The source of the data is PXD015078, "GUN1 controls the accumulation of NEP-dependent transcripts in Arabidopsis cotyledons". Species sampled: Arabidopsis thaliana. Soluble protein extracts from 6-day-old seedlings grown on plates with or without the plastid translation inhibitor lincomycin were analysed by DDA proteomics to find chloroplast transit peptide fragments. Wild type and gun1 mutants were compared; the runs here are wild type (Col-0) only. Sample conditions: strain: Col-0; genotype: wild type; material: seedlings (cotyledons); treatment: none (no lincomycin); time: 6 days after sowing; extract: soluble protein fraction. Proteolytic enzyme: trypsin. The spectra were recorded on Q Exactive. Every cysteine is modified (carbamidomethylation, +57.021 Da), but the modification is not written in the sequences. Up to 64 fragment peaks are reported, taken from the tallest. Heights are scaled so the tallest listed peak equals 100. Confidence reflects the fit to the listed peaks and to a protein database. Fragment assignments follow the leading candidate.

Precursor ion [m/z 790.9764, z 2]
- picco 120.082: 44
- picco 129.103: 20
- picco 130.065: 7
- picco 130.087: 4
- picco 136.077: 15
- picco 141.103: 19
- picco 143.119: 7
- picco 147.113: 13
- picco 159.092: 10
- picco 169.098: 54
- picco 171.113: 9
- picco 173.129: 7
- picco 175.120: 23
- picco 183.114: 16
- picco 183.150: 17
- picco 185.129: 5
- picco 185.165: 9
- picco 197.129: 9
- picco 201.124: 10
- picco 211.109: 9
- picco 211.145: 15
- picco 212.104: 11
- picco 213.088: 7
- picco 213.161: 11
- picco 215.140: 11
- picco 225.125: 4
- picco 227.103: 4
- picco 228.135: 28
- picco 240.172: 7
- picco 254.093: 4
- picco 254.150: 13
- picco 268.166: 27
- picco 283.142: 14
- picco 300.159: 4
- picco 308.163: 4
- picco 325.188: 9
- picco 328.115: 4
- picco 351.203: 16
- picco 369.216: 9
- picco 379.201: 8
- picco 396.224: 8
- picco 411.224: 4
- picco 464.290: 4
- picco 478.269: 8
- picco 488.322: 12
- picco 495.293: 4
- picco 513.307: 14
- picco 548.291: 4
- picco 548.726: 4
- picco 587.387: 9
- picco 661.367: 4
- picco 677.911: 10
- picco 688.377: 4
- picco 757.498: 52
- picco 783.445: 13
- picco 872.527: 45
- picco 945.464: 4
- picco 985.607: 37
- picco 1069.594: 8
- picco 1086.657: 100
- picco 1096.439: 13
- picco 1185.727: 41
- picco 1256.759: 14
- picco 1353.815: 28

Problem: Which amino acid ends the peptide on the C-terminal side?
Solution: Arginine, written R.

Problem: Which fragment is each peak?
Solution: 175.12: y1 | 488.32: y4 | 587.39: y5 | 757.50: y7 | 872.53: y8 | 985.61: y9 | 1086.66: y10 | 1185.73: y11 | 1256.76: y12 | 1353.82: y13 | 228.14: b2 | 325.19: b3 | 396.22: b4 | 495.29: b5 | 211.11: b2-NH3 | 308.16: b3-NH3 | 379.20: b4-NH3 | 478.27: b5-NH3 | 141.10: int PA-CO | 143.12: int AV-CO | 169.10: int PA | 171.11: int AV | 173.13: int VT-CO | 183.11: int VT-H2O | 185.17: int LV-CO | 197.13: int TL-H2O | 201.12: int VT | 212.10: int NP | 213.16: int LV | 215.14: int TL | 268.17: int PAV | 283.14: int NPA | 369.22: int PAVT

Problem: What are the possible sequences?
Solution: LNPAVTLDGLVSLLR [0.99]

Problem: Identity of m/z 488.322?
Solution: The peak at m/z 488.322 comes from y4, that is, the last 4 residues (SLLR), charge 1+.

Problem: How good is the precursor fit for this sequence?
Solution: Since the calculated m/z is 790.9721, the error works out to +5.4 ppm.